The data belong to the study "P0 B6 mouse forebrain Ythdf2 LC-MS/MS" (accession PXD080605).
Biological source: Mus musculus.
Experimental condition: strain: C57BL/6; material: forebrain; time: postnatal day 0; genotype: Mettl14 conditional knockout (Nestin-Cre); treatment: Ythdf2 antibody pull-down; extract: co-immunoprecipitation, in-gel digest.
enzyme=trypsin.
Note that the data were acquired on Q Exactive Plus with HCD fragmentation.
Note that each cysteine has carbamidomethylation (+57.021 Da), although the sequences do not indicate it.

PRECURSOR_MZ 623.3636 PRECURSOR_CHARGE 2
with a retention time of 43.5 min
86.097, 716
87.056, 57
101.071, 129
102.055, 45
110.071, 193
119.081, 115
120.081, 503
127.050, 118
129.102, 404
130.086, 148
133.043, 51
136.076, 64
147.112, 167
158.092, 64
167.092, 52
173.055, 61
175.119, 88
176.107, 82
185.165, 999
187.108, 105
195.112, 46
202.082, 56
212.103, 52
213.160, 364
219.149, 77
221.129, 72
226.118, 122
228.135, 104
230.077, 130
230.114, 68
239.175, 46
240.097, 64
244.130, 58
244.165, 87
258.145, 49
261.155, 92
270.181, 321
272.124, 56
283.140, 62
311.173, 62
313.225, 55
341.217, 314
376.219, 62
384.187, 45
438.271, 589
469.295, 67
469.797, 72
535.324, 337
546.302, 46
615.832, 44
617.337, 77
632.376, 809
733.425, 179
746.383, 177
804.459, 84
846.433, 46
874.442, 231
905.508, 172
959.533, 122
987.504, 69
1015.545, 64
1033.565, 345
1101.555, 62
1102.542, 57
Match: LVGATATPPPPPK, 0.99
Elemental formula: C58H96N14O16 | Precursor mass error: -0.2 ppm | Bonds covered: 11 of 12 | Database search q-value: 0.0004 | Source protein: UAP56-interacting factor (Fyttd1, Q91Z49) | Taxon: Mus musculus | Precursor neutral mass: 1244.713 Da | Order not shown by the fragments: L1-V2
Peaks accounted for: 86.097 -> imm L/I, 129.102 -> y(1)-H2O, 130.086 -> y(1)-NH3, 147.112 -> y(1), 185.165 -> a(2), 195.112 -> PP internal, 212.103 -> GAT-H2O internal, 213.160 -> b(2), 226.118 -> ATA-H2O internal, 228.135 -> VGA internal, 230.114 -> GAT internal, 244.130 -> ATA internal, 244.165 -> y(2), 270.181 -> b(3), 313.225 -> a(4), 341.217 -> b(4), 438.271 -> y(4), 535.324 -> y(5), 632.376 -> y(6), 733.425 -> y(7), 804.459 -> y(8), 905.508 -> b(10), 1033.565 -> y(11)
Probable second peptide in the scan: RIEFAEQINK (2+), giving 261.155 -> y(2), 546.302 -> b(4), 617.337 -> b(5), 746.383 -> b(6), 874.442 -> b(7)